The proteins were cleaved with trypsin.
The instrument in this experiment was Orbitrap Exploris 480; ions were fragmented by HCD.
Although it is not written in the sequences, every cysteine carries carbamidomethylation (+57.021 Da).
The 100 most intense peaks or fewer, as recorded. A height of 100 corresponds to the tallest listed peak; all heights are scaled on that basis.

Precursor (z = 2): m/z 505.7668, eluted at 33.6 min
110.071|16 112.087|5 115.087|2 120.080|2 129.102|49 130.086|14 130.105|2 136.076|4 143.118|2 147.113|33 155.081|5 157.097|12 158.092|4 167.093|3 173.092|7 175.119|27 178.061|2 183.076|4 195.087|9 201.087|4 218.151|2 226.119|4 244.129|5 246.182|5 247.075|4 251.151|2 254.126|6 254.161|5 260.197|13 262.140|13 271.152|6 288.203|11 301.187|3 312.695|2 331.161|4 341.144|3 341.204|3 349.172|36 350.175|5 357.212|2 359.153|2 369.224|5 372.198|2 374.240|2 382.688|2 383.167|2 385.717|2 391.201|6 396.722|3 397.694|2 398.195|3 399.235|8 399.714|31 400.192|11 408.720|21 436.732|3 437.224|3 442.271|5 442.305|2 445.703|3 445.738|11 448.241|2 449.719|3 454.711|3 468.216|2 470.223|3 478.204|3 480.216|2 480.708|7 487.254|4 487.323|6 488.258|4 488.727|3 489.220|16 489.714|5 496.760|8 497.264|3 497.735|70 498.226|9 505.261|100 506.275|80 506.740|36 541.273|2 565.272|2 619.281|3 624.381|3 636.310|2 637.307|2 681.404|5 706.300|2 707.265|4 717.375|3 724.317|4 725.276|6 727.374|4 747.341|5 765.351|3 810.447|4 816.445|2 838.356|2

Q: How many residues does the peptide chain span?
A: Its length is 9 residues.

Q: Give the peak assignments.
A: 110.071 = immonium H, 129.102 = y1-H2O, 130.086 = y1-NH3, 130.105 = y1-H2O+i, 147.113 = y1, 173.092 = a2, 183.076 = b2-H2O, 201.087 = b2, 246.182 = y2, 312.695 = y5²⁺, 341.204 = y6²⁺, 357.212 = y3-NH3, 374.240 = y3, 396.722 = y7-H2O²⁺, 487.323 = y4, 496.760 = parent-H2O²⁺, 497.264 = parent-H2O²⁺+i, 619.281 = b6-H2O, 624.381 = y5, 681.404 = y6, 747.341 = b7-H2O, 765.351 = b7, 810.447 = y7

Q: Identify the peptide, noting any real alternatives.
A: EAEGHLQVK
Confidence: confident
Close rivals: -

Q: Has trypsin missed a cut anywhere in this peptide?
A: Missed sites: 0.

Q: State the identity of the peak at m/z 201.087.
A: m/z 201.087, ion b2, the first 2 residues (EA), charge 1+.

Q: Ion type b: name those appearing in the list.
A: b2 and b7.